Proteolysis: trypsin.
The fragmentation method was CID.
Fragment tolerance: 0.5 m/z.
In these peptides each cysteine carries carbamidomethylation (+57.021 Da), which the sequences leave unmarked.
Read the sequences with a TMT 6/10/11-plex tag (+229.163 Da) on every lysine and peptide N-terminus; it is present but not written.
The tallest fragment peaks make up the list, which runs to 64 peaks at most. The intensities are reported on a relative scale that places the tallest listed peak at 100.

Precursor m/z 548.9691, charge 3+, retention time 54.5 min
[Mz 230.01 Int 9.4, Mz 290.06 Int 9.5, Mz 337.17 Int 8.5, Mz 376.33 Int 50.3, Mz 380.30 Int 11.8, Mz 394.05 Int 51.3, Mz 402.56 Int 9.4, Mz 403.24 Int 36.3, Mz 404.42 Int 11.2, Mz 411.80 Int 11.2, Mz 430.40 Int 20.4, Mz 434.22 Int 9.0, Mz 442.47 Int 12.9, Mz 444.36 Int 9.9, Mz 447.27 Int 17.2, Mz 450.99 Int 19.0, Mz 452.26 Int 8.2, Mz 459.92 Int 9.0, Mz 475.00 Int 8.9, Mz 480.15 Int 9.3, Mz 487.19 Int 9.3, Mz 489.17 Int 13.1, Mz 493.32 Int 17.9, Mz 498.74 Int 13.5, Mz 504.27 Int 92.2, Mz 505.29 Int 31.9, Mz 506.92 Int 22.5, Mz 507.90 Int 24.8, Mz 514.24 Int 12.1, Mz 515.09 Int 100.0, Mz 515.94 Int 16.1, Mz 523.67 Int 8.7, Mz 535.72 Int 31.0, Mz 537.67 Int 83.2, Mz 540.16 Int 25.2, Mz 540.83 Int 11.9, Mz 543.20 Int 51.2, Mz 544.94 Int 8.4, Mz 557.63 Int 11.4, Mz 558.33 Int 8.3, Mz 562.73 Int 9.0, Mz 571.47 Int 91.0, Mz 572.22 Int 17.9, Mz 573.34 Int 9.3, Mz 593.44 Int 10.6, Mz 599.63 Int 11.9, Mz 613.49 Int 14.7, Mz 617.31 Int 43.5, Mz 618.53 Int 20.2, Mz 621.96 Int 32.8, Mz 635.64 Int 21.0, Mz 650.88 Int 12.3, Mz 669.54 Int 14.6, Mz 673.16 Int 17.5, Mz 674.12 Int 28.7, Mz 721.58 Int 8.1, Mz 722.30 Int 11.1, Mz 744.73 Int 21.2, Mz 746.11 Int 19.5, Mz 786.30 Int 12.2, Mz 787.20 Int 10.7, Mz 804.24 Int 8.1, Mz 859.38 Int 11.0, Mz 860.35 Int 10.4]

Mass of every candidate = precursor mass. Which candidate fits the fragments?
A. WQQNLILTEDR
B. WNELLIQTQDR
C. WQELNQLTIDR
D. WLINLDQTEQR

C fits best.

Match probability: 0.98
Labelled peaks: 290.06 y2; 403.24 y3; 504.27 y4; 617.31 y5; 859.38 y7; 430.40 y7(2+); 786.30 b4; 450.99 b5(2+); 515.09 b6(2+); 571.47 b7(2+); 621.96 b8(2+); 487.19 y4-NH3 or y8(2+); 543.20 prec-H2O(3+); 404.42 y3 13C; 505.29 y4 13C